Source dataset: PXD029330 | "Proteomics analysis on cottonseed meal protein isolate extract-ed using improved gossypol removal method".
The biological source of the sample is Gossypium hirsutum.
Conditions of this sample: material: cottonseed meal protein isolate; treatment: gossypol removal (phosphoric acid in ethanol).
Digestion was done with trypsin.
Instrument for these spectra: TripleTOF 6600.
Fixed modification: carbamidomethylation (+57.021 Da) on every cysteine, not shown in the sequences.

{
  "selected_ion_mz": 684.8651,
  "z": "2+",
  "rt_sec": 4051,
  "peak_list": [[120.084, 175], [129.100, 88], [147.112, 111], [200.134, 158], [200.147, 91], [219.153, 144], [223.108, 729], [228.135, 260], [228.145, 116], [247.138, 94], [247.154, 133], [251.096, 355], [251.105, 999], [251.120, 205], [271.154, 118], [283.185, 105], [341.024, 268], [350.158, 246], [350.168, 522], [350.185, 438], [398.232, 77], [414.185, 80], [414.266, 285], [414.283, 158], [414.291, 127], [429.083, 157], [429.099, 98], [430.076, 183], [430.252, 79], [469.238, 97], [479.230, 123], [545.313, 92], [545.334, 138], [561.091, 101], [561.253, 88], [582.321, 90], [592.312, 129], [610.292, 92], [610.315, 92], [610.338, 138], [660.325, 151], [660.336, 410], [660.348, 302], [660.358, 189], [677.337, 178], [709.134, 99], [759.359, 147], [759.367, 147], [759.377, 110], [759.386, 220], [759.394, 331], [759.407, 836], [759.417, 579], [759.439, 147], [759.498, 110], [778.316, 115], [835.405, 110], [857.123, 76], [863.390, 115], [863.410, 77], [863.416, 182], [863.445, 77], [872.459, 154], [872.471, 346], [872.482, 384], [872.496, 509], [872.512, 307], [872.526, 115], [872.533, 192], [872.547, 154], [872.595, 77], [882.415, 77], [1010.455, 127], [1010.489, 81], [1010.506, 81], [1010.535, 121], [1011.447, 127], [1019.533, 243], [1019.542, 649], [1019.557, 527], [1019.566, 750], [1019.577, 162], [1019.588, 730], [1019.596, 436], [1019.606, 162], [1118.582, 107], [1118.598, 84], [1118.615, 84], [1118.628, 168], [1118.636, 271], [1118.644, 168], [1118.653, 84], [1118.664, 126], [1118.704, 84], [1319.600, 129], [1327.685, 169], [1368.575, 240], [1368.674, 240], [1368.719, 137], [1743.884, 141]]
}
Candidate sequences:
1) SYVFIVDMPGLK	very high, 99%
PTMs: none; Molecular formula: C65H101N13O17S; Mass error: -0.2 ppm; Matched intensity: 27%; Bonds covered: 8 of 11; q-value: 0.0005; Measured neutral mass: 1367.716 Da; Residues whose order the peaks leave open: S1-Y2, P9-L11
Interpreted peaks:
251.105  b2
759.407  y7
223.108  a2
1019.557  y9
350.168  b3
872.496  y8
660.336  y6
414.266  y4
1118.628  y10
1368.719  p
592.312  b5-H2O
479.230  b4-H2O
147.112  y1
610.315  b5
545.313  y5